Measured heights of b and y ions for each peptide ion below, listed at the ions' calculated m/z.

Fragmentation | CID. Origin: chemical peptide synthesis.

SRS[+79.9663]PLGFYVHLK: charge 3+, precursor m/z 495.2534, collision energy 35
* (147.11 : 0.03) (y1)
* (199.13 : 0.02) (y3(2+))
* (244.14 : 0.01) (b2)
* (248.67 : 0.09) (y4(2+))
* (254.60 : 0.07) (b4(2+))
* (260.20 : 0.14) (y2)
* (311.14 : 0.05) (b5(2+))
* (330.20 : 0.32) (y5(2+))
* (339.65 : 0.06) (b6(2+))
* (397.26 : 0.17) (y3)
* (403.73 : 0.47) (y6(2+))
* (411.14 : 0.10) (b3)
* (413.19 : 0.21) (b7(2+))
* (432.24 : 1.00) (y7(2+))
* (488.78 : 0.04) (y8(2+))
* (508.19 : 0.10) (b4)
* (537.31 : 0.02) (y9(2+))
* (544.25 : 0.01) (b9(2+))
* (612.78 : 0.20) (b10(2+))
* (620.81 : 0.13) (y10(2+))
* (621.28 : 0.31) (b5)
* (659.39 : 0.69) (y5)
* (669.32 : 0.08) (b11(2+))
* (678.30 : 0.37) (b6)
* (698.86 : 0.03) (y11(2+))
* (806.46 : 0.10) (y6)
* (825.37 : 0.13) (b7)
* (863.48 : 0.37) (y7)
* (988.43 : 0.02) (b8)

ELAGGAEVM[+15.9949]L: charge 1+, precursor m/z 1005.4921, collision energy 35
* (314.17 : 0.02) (b3)
* (378.21 : 0.12) (y3)
* (428.21 : 0.02) (b5)
* (499.25 : 0.09) (b6)
* (507.25 : 0.07) (y4)
* (578.29 : 0.06) (y5)
* (628.29 : 0.31) (b7)
* (635.31 : 0.11) (y6)
* (692.33 : 0.52) (y7)
* (727.36 : 1.00) (b8)
* (763.37 : 0.57) (y8)
* (874.40 : 0.64) (b9)
* (876.45 : 0.04) (y9)

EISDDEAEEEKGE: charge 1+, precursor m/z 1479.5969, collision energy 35
* (445.19 : 0.05) (b4)
* (462.22 : 0.15) (y4)
* (560.22 : 0.08) (b5)
* (591.26 : 0.29) (y5)
* (689.26 : 0.19) (b6)
* (720.30 : 0.23) (y6)
* (760.30 : 0.14) (b7)
* (791.34 : 0.50) (y7)
* (889.34 : 0.33) (b8)
* (920.38 : 0.75) (y8)
* (1018.38 : 0.39) (b9)
* (1035.41 : 1.00) (y9)
* (1147.43 : 0.37) (b10)
* (1150.44 : 0.13) (y10)
* (1237.47 : 0.28) (y11)
* (1275.52 : 0.14) (b11)
* (1332.54 : 0.28) (b12)
* (1350.55 : 0.09) (y12)

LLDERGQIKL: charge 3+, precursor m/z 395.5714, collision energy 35
* (132.10 : 0.01) (y1)
* (227.18 : 0.09) (b2)
* (342.20 : 0.03) (b3)
* (357.73 : 0.01) (y6(2+))
* (422.26 : 0.08) (y7(2+))
* (471.24 : 0.02) (b4)
* (479.77 : 1.00) (y8(2+))
* (527.31 : 0.02) (b9(2+))
* (536.31 : 0.22) (y9(2+))